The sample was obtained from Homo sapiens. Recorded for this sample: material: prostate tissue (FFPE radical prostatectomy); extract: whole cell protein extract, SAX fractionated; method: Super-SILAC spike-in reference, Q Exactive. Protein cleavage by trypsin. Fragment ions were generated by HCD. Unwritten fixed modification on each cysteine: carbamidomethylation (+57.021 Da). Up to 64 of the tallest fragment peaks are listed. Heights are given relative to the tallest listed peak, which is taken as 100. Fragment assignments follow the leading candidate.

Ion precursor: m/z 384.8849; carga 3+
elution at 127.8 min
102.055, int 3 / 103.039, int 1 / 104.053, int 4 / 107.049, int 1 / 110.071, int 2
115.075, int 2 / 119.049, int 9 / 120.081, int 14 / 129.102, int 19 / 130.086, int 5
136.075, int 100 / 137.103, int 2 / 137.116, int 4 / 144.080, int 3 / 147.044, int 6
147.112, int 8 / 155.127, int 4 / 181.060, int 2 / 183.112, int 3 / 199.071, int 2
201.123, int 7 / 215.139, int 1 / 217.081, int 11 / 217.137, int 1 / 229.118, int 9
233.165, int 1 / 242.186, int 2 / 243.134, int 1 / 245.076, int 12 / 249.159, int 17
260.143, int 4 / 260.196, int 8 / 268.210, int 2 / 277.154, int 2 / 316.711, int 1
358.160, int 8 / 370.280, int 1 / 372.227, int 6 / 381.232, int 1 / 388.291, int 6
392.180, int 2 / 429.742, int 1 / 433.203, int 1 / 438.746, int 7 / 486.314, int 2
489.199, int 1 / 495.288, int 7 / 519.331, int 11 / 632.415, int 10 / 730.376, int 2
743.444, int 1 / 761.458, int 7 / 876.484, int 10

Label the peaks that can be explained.
147.112 -> y1; 260.196 -> y2; 388.291 -> y3; 519.331 -> y4; 632.415 -> y5; 316.711 -> y5(2+); 761.458 -> y6; 381.232 -> y6(2+); 876.484 -> y7; 438.746 -> y7(2+); 495.288 -> y8(2+); 277.154 -> b2; 392.180 -> b3; 129.102 -> y1-H2O; 130.086 -> y1-NH3; 242.186 -> y2-H2O; 370.280 -> y3-H2O; 743.444 -> y6-H2O; 372.227 -> y6-H2O(2+); 429.742 -> y7-H2O(2+); 249.159 -> a2; 201.123 -> int(LD-CO); 215.139 -> int(EL-CO); 217.081 -> int(DE-CO); 229.118 -> int(LD); 243.134 -> int(EL); 245.076 -> int(DE); 260.143 -> int(MK); 358.160 -> int(LDE); 489.199 -> int(DELM); 102.055 -> imm(E); 104.053 -> imm(M); 136.075 -> imm(Y)

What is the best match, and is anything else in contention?
YLDELMKLK
Confidence: 99%
Not ruled out: none found

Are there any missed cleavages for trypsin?
Yes, 1; the enzyme did not cut after K7.

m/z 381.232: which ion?
Assignment for m/z 381.232: y6(2+), i.e. the last 6 residues (ELMKLK), charge 2+.